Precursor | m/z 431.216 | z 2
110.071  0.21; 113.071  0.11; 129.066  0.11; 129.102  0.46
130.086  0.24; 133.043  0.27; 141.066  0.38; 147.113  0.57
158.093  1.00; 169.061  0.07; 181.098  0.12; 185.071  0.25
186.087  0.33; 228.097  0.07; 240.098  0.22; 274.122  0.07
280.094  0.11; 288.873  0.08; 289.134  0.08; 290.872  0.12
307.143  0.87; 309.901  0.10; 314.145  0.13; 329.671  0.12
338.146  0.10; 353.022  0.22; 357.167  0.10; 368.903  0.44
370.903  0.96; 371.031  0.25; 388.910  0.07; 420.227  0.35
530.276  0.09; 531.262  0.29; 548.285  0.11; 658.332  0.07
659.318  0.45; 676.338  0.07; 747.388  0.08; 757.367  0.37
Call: NAQQLC(+57.02)K
Certainty: very strong
Mods: carbamidomethylation on C6
Calculated monoisotopic mass: 860.4174 Da
Explained intensity: 55%
Cleavages seen: 6 of 6
Matched peaks:
158.093,a2
307.143,y2
147.113,y1
129.102,y1-H2O
659.318,y5-NH3
420.227,y3
186.087,b2
531.262,y4-NH3
133.043,imm(C(cam))
130.086,y1-NH3
314.145,b3
548.285,y4
530.276,y4-H2O
289.134,y2-H2O
747.388,y6
169.061,b2-NH3
676.338,y5
274.122,internal LC(+57.02)

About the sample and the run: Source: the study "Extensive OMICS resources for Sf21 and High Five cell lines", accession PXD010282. Organisms in this study: Spodoptera frugiperda and Trichoplusia ni. Digest: trypsin. Processing: isotope clusters collapsed and converted to charge 1; other peaks left as measured.